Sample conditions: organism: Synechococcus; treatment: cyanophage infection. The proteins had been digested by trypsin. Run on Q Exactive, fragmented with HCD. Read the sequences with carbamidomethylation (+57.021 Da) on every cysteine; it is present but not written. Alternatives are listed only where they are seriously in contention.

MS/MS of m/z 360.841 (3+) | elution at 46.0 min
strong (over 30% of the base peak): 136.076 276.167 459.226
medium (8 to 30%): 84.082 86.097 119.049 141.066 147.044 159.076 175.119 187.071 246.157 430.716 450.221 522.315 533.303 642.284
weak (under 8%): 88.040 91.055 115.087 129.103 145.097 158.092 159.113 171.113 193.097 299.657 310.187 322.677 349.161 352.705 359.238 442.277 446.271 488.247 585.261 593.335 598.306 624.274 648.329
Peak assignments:
- imm D, 88.040
- imm Y, 136.076
- internal GT-H2O, 141.066
- y1-NH3, 158.092
- internal GT, 159.076
- y1, 175.119
- a2, 193.097
- y2, 276.167
- y5++, 322.677
- y7++, 430.716
- y8-H2O++, 450.221
- y8++, 459.226
- y4, 488.247
Proposed sequence: YGTDRPDTR
Confidence: very high
Chemical formula: C44H69N15O17
Calculated mass: 1079.4996 Da
Bond coverage: 6 of 8
Precursor neutral mass: 1079.501 Da